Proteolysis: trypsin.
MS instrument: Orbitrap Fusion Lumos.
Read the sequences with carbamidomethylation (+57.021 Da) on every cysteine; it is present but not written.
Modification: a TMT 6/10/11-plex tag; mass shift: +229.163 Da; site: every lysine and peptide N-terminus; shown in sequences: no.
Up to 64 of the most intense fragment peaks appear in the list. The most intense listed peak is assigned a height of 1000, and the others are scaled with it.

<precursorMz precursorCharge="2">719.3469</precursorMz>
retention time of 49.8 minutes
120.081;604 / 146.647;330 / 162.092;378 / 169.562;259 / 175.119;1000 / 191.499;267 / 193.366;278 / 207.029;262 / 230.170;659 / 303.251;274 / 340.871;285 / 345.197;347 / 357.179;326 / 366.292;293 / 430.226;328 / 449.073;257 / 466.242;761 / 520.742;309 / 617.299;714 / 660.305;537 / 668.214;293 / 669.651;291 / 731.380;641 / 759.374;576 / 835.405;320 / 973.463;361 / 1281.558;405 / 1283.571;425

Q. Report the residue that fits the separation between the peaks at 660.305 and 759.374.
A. Difference 99.069, in line with valine (V) (residue mass 99.068).

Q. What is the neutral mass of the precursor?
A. The calculation (m/z − 1.00728) × 2 returns 1436.679 Da.

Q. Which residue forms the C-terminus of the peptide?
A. That is arginine (R).

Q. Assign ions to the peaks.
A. 175.119 (y_1 +R) | 835.405 (y_7) | 345.197 (b_1 +D) | 660.305 (b_4 +EEG) | 759.374 (b_5 +V) | 731.380 (a_5) | 120.081 (imm F) | 230.170 (cleaved tag)

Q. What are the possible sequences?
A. DEEGVFENNR - confident

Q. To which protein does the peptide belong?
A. DOMON domain-containing protein FRRS1L (Frrs1l, B1AXV0), residues 192 to 201.

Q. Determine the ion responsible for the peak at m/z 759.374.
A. mz=759.374; ion=b_5; description=the first 5 residues (DEEGV), charge 1+